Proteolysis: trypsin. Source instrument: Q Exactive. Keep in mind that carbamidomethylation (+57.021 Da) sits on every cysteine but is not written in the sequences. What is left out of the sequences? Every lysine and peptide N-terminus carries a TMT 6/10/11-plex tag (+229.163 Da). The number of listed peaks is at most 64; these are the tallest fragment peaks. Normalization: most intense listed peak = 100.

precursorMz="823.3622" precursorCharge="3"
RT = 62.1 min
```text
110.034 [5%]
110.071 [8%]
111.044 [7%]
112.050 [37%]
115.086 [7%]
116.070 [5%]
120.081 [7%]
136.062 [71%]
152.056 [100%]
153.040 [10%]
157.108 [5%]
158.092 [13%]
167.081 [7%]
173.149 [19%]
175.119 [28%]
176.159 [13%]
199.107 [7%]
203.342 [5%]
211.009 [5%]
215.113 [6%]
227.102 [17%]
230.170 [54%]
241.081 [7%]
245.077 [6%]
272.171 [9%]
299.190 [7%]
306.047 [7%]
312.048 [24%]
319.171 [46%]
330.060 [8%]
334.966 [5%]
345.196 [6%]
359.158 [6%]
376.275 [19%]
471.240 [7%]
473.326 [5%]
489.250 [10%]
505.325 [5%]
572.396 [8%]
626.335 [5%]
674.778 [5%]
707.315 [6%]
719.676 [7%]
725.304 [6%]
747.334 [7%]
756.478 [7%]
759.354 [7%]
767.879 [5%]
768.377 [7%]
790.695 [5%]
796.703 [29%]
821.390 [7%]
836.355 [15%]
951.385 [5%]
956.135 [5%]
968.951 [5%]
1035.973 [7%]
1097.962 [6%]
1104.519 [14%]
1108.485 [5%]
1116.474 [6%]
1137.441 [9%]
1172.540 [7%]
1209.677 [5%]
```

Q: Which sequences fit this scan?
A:
1. S[+79.9663]GDEEFKGEDELCDSGR - 0.99

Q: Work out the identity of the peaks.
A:
mz,ion
120.081,immonium F
157.108,y1-H2O
158.092,y1-NH3
175.119,y1
215.113,y2-NH3
230.170,whole tag
319.171,y3
471.240,b3-H3PO4
707.315,y6
759.354,b9(2+)
767.879,b10-H3PO4(2+)
768.377,b10-H3PO4(2+)+i
790.695,p-H3PO4(3+)
821.390,y12(2+)
836.355,y7
951.385,y8
968.951,b13-H3PO4(2+)
1137.441,y10

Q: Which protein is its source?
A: A-kinase anchor protein 8 (AKAP8, O43823), residues 339 to 355.